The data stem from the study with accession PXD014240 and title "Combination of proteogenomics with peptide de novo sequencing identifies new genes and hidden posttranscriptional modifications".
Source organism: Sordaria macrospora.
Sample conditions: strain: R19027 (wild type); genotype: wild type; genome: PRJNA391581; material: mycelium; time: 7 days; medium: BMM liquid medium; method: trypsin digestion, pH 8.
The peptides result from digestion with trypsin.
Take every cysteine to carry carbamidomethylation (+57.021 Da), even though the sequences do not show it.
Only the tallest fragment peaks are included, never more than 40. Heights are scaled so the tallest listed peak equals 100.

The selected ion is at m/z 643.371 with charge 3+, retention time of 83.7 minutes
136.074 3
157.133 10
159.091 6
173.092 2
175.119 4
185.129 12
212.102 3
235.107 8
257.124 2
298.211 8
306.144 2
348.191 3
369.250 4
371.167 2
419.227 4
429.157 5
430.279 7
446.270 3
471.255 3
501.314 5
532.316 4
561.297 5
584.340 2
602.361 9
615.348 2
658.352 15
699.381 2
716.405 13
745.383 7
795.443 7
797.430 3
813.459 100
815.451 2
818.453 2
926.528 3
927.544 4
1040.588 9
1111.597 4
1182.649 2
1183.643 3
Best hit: ALIAYLTAANLPNTAAALR
Assignment confidence: almost certain
Modified residues: none | Chemical formula: C87H146N24O25 | Theoretical neutral mass: 1927.0891 Da | Bond coverage: 12 of 18 | From protein: Nuclear distribution protein PAC1 (PAC1, A0A8S8ZPS6) | Species: Sordaria macrospora | Measured neutral mass: 1927.091 Da
Ion assignments: y8 813.459 | y7 716.405 | b2 185.129 | a2 157.133 | y6 602.361 | y10 1040.588 | int. AY 235.107 | b3 298.211 | y8-H2O 795.443 | y4 430.279 | y5 501.314 | y1 175.119 | b4 369.250 | b5 532.316 | int. IAY 348.191 | int. PN 212.102 | y12 isotope 1183.643 | immonium Y 136.074 | y12 1182.649 | int. TA 173.092 | y7-NH3 699.381 | int. AAN 257.124